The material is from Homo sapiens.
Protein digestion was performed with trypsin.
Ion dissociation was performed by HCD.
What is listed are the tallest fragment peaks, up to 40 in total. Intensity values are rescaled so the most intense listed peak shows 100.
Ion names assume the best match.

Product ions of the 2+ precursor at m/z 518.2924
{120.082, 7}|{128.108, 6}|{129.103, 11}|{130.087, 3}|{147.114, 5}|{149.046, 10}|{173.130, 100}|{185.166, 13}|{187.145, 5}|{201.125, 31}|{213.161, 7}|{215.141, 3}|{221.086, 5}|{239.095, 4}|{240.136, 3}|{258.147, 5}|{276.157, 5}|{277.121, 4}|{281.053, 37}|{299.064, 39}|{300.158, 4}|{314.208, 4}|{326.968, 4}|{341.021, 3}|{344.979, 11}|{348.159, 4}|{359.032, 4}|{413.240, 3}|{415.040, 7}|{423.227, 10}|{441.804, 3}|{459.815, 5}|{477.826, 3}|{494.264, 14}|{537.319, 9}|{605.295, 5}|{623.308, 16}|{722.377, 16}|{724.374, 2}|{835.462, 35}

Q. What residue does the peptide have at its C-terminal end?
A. The residue is lysine (K).

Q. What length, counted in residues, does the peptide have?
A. The peptide has 9 residues.

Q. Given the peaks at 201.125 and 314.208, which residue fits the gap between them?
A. Between the peaks lies a gap of 113.083, matching leucine or isoleucine (L/I), for which the residue mass is 113.084.

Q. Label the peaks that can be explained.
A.
y1 +K 147.114
y2 +Q(deam) 276.157
y3 +F 423.227
y4 +A 494.264
y5 +E 623.308
y6 +V 722.377
y7 +L 835.462
b2 +TV 201.125
b3 +L 314.208
y1-H2O 129.103
y1-NH3 130.087
y2-H2O 258.147
y5-H2O 605.295
a2 173.130
int(VL-CO) 185.166
int(VL) 213.161
int(FQ(deam)) 277.121
int(VEA) 300.158
int(EAF) 348.159
int(LVEA) 413.240
F immonium 120.082

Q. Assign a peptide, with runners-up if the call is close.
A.
#1 TVLVEAFQ(deam)K (confidence 99%)

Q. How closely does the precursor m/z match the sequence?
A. The calculated m/z equals 518.2897; accordingly, the error equals +5.2 ppm.

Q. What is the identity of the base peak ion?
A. The ion a2 accounts for m/z 173.130: the first 2 residues (TV), charge 1+, minus CO.

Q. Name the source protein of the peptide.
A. ADP-ribosylation factor-like protein 13A (ARL13A, Q5H913), residues 35 to 43.

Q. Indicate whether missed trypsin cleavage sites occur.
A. Missed cleavages: none.